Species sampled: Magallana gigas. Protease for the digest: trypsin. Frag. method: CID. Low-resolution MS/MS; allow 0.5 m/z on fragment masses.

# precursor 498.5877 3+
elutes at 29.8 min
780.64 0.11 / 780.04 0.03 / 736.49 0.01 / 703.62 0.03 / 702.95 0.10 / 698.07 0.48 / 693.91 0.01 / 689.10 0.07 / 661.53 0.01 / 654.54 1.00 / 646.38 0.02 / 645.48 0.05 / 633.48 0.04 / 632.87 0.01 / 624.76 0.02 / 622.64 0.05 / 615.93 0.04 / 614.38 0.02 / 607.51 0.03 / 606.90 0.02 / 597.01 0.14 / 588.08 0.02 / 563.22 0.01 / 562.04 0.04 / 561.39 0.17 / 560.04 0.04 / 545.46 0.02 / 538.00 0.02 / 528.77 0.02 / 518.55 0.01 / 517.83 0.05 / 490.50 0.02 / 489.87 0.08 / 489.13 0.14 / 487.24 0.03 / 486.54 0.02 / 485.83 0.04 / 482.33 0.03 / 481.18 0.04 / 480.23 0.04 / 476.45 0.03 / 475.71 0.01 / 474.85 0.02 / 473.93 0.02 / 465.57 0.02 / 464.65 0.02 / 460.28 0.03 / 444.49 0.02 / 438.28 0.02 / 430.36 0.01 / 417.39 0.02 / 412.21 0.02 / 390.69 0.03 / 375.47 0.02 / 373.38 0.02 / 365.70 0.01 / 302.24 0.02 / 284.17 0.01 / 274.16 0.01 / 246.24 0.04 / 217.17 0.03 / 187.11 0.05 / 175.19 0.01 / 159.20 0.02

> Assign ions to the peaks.
246.24 is y2 | 476.45 is y4 | 607.51 is y5 | 517.83 is y9^2 | 561.39 is y10^2 | 597.01 is y11^2 | 654.54 is y12^2 | 698.07 is y13^2 | 187.11 is b2 | 460.28 is b5 | 645.48 is b7 | 159.20 is a2 | 489.13 is y8^2 or a6 | 646.38 is b7+i

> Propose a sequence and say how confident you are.
VSDASGKIEMTEVK - 99%